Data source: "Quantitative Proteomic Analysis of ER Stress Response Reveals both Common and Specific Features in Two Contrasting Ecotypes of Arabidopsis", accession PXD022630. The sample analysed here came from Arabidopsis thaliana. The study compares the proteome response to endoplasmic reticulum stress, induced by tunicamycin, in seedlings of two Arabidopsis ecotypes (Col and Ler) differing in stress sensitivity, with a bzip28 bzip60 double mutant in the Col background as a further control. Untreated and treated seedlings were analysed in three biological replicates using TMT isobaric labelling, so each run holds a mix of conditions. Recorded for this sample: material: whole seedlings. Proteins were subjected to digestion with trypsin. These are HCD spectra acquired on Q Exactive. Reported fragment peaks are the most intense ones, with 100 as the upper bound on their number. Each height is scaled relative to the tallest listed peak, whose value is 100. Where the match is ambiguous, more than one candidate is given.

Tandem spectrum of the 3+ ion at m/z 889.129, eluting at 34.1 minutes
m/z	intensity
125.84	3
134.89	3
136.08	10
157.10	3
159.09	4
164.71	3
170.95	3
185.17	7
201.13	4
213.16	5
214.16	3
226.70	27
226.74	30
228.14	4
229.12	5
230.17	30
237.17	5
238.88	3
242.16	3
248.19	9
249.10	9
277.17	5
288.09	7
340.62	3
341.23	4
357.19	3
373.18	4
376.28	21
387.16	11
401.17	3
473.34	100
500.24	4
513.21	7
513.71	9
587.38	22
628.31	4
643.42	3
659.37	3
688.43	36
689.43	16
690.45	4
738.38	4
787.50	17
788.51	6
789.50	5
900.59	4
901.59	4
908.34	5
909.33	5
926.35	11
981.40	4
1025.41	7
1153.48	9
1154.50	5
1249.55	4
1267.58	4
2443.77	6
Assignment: M(+15.99)TTEC(+57.02)GTEVQIVGDDLLVTNPK(+229.16) (90%)
Mods: oxidation on M1, carbamidomethylation on C5 and a TMT 6/10/11-plex tag on K22
Elemental formula: C109[13C]4H190N27[15N]O41S2
Theoretical neutral mass: 2664.3189 Da
Explained intensity: 67%
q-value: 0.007
Explained peaks: 157.10 int. VG, 185.17 int. IV-CO, 201.13 int. VT, 213.16 int. IV, 228.14 int. VQ, 229.12 int. EV, 230.17 cleaved tag, 237.17 y2++, 242.16 int. QI, 249.10 b2+, 288.09 int. GDD, 341.23 int. VQI, 357.19 int. EVQ, 376.28 y1+, 387.16 int. VGDD, 401.17 int. GDDL, 473.34 y2+, 587.38 y3+, 688.43 y4+, 689.43 y4+ 13C, 787.50 y5+, 788.51 y5+ 13C, 789.50 y5+ 13C2, 900.59 y6+, 901.59 y6+ 13C, 926.35 b8+, 1025.41 b9+, 1153.48 b10+